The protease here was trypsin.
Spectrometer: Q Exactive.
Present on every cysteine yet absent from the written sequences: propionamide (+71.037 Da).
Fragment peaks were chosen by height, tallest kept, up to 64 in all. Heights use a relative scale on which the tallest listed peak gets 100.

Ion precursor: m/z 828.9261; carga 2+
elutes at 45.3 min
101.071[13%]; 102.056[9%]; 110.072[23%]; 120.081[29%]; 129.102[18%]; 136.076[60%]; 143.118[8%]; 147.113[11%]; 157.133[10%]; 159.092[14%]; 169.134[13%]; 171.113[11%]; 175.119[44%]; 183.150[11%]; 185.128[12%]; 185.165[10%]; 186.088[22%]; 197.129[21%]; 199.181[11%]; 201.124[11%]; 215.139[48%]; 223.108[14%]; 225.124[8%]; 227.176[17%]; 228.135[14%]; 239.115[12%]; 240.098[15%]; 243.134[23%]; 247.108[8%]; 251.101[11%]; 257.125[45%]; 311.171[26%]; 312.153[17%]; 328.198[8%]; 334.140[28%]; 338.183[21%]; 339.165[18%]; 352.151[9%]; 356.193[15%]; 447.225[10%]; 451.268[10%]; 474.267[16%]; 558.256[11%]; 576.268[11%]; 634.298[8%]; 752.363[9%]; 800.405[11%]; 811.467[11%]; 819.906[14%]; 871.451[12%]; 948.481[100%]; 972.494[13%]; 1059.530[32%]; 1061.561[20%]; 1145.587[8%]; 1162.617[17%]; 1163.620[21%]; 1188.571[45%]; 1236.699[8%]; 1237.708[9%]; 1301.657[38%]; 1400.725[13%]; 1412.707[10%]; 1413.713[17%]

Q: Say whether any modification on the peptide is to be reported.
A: None.

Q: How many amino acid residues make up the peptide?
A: 14 residues in total.

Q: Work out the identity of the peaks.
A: a1 at 101.071 | Imm-E at 102.056 | Imm-Y at 136.076 | Imm-W at 159.092 | y1 at 175.119 | b2 at 186.088 | int(GAV) at 228.135 | b3-18 at 239.115 | b3-17 at 240.098 | b3 at 257.125 | a4 at 328.198 | y2 at 338.183 | b4-17 at 339.165 | b4 at 356.193 | y3 at 451.268 | y5 at 800.405 | y6 at 871.451 | y7 at 972.494 | y8 at 1059.530 | y9 at 1188.571 | y10 at 1301.657 | y11 at 1400.725

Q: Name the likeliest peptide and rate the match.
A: QGAVIESTAYWLYR [0.99]

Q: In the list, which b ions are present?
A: b2, b3 and b4.

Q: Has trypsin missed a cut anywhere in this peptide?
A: No, none.

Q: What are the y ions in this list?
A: y1, y2, y3, y5, y6, y7, y8, y9, y10 and y11.